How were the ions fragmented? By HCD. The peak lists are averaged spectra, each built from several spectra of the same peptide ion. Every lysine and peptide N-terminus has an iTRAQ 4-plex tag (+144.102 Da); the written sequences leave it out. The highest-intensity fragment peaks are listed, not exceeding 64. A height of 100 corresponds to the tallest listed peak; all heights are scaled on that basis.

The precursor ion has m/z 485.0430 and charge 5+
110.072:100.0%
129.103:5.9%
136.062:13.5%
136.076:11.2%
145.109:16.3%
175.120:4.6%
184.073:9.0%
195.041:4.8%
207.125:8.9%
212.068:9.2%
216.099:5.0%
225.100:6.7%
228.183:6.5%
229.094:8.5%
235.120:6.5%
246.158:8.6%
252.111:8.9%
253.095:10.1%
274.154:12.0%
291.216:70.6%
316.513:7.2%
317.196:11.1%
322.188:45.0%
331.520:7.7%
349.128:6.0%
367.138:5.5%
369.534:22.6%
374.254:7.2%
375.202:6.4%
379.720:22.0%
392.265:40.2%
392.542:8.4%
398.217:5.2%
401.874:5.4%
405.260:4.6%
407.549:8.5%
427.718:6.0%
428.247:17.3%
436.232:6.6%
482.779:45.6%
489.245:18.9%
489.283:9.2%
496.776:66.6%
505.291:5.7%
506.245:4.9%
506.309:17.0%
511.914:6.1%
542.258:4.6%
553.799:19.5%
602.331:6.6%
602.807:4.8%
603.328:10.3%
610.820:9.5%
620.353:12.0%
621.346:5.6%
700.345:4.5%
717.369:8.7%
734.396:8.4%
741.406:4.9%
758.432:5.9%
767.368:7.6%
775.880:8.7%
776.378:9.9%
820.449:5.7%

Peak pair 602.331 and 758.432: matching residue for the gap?
Observed 156.101, residue mass 156.101, matched to arginine (R).

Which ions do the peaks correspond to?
{"y1 +K": 291.22, "y2 +T": 392.27, "y3 +N": 506.31, "y4 +N": 620.35, "y5 +N": 734.40, "y6++ +H": 436.23, "b1 +E": 274.15, "b2 +T": 375.20, "b3 +N": 489.25, "b4 +I": 602.33, "b5 +R": 758.43, "b5++": 379.72, "b6++ +P": 428.25, "b7++ +H": 496.78, "b7+++": 331.52, "b8++ +N": 553.80, "b8+++": 369.53, "b9++ +N": 610.82, "b9+++": 407.55, "b12++ +TND": 775.88, "y2-H2O": 374.25, "y3-NH3": 489.28, "y4-NH3": 603.33, "y5-NH3": 717.37, "y6-NH3++": 427.72, "y8-NH3++": 542.26, "b5-NH3": 741.41, "b12-NH3++": 767.37, "a1": 246.16, "int. PH-CO": 207.13, "int. TN": 216.10, "int. DH-CO": 225.10, "int. NN": 229.09, "int. PH": 235.12, "int. HN": 252.11, "int. DH": 253.10, "int. NDH": 367.14, "imm. H": 110.07, "cleaved tag": 145.11, "y4 M+1": 621.35, "b12++ M+1": 776.38}

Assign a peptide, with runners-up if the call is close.
ETNIRPHNNTNDHNNNTK - 0.99

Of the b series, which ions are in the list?
b1, b2, b3, b4, b5, b6, b7, b8, b9 and b12.

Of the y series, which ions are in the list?
y1, y2, y3, y4, y5 and y6.